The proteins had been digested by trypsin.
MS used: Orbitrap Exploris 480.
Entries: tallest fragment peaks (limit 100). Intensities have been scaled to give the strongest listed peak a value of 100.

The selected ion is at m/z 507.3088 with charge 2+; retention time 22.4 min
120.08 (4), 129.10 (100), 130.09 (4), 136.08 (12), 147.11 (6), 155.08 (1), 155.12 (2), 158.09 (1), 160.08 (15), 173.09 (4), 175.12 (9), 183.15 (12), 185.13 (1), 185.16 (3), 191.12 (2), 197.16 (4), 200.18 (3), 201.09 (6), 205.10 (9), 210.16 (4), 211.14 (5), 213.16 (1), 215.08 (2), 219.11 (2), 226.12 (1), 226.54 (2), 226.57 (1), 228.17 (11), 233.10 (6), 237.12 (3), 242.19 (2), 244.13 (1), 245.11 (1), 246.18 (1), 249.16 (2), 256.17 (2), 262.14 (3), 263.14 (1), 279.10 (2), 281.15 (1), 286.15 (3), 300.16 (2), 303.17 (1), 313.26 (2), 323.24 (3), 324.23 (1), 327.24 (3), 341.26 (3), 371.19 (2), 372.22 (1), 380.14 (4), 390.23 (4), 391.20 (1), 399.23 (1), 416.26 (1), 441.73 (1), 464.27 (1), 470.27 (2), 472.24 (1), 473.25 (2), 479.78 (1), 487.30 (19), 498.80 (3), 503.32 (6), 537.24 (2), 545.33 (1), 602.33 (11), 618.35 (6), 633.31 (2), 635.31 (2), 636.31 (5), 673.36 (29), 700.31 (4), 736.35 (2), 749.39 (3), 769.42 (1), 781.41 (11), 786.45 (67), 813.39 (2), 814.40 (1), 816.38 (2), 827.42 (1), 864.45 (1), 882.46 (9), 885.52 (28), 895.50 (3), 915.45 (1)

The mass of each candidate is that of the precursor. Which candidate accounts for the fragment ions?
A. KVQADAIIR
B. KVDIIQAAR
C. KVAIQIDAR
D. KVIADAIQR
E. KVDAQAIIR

Candidate D: KVIADAIQR.

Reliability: 99%
Fragment assignments:
y7: 786.45
y6: 673.36
y8: 885.52
y4: 487.30
y5: 602.33
b2: 228.17
y1: 175.12
b2-NH3: 211.14
b2-H2O: 210.16
int. VI-CO: 185.16
a2: 200.18
b3: 341.26
y2-NH3: 286.15
b3-H2O: 323.24
parent-NH3 2+: 498.80
a3: 313.26
int. IADA: 371.19
int. IAD: 300.16
y3-NH3: 399.23
int. IA: 185.13
y3: 416.26
int. VI: 213.16
y1-NH3: 158.09
y7-NH3: 769.42
b3-NH3: 324.23